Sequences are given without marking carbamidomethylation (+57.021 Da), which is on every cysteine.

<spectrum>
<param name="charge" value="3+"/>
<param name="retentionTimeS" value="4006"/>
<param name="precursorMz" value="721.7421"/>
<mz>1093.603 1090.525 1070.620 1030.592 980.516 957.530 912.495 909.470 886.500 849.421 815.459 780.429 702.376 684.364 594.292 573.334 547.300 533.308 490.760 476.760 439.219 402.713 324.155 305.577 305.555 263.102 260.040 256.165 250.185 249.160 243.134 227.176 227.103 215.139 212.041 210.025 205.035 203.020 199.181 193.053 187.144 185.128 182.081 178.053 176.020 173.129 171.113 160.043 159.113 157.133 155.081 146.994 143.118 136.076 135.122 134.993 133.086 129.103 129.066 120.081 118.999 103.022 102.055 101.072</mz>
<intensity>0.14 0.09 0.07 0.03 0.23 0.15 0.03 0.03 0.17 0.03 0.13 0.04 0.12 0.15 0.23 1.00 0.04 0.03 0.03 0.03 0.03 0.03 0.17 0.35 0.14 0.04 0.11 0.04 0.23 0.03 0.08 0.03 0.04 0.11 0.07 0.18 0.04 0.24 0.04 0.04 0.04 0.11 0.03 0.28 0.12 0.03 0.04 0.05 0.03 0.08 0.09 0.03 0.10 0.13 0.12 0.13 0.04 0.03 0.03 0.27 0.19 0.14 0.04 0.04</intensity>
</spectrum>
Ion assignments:
250.185 y2 +PK(+6.02)
573.334 y5 +PPE
702.376 y6 +E
815.459 y7 +L
886.500 y8 +A
957.530 y9 +A
1070.620 y10 +L
171.113 b2 +GL
780.429 b7
909.470 b8 +E
980.516 b9 +A
490.760 b9++
1093.603 b10 +I
547.300 b10++
135.122 y1-H2O
684.364 y6-H2O
143.118 a2
157.133 int(AI-CO)
185.128 int(AI)
199.181 int(IL-CO)
215.139 int(LE-CO)
227.103 int(EP)
227.176 int(IL)
243.134 int(LE)
256.165 int(LAA)
263.102 int(FD)
324.155 int(EPP)
102.055 Imm-E
120.081 Imm-F
Ranking:
1. GLK(+6.02)NVFDEAILAALEPPEPK(+6.02) - 99%
Mods: a heavy SILAC label on K3 and a heavy SILAC label on K20
Chemical formula: C87[13C]12H159N23O30
Share of listed intensity explained: 55%
Bond coverage: 11 of 19
Protein: Cell division control protein 42 homolog (Cdc42, P60766)
Location: 164-183
Organism: Mus musculus
Measured neutral mass: 2162.204 Da
Order taken from the database: G1-L2, K3-D7, P16-E18, P19-K20

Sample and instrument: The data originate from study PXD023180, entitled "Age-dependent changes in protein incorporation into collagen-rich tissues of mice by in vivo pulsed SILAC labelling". Organism(s): Mus musculus. Proteins were cut into peptides with trypsin. The data were collected using HCD fragmentation.